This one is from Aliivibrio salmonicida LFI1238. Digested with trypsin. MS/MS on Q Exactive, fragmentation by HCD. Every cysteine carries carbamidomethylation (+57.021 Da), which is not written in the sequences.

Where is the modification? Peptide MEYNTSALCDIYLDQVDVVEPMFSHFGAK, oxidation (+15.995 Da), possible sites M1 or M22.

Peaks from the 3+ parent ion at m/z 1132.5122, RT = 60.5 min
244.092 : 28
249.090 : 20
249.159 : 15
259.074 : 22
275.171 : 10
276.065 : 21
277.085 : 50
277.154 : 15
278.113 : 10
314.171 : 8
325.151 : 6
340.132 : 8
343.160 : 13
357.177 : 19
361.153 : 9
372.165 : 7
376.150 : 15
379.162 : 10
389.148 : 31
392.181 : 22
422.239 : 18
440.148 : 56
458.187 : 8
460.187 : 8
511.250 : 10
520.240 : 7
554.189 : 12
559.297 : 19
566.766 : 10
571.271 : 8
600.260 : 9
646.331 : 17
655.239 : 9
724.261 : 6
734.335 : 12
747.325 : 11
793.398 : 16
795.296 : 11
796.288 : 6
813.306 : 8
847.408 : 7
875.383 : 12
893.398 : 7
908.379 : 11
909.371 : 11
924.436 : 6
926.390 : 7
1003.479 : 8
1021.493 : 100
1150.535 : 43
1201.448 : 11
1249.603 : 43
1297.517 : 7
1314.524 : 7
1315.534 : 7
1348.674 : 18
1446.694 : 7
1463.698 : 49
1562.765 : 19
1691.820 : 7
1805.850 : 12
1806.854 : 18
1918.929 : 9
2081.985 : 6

M1 carries the modification: M[Oxidation]EYNTSALCDIYLDQVDVVEPMFSHFGAK. The ion evidence from b(2)+ at 277.085, b(3)+ at 440.148 and y(9)+ at 1021.493 matches a modified M1 and not a modification on M22.

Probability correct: 0.99
Annotation: internal-DQ (244.092); a(2)+ (249.090); internal-IY-CO (249.159); b(2)-H2O+ (259.074); y(3)+ (275.171); internal-CD (276.065); b(2)+ (277.085); internal-IY (277.154); internal-YN (278.113); internal-VDV (314.171); internal-DQV (343.160); internal-LDQ (357.177); internal-YNT-H2O (361.153); internal-FSH (372.165); b(3)-CH4SO+ (376.150); internal-YNT (379.162); internal-LCD (389.148); internal-DIY (392.181); y(4)+ (422.239); b(3)+ (440.148); internal-DQVD (458.187); internal-ALCD (460.187); y(9)++ (511.250); internal-YLDQ (520.240); b(4)+ (554.189); y(5)+ (559.297); y(10)-H2O++ (566.766); internal-PMFSH (600.260); y(6)+ (646.331); b(5)+ (655.239); b(6)-H2O+ (724.261); internal-PMFSHF (747.325); y(7)+ (793.398); b(7)-H2O+ (795.296); b(7)-NH3+ (796.288); b(7)+ (813.306); b(8)-H2O+ (908.379); b(8)-NH3+ (909.371); y(8)+ (924.436); b(8)+ (926.390); y(9)-H2O+ (1003.479); y(9)+ (1021.493); y(10)+ (1150.535); b(10)+ (1201.448); y(11)+ (1249.603); b(11)-NH3+ (1297.517); b(11)+ (1314.524); b(11)+ iso1 (1315.534); y(12)+ (1348.674); y(13)+ (1463.698); y(14)+ (1562.765); y(16)+ (1805.850); y(16)+ iso1 (1806.854); y(17)+ (1918.929); y(18)+ (2081.985)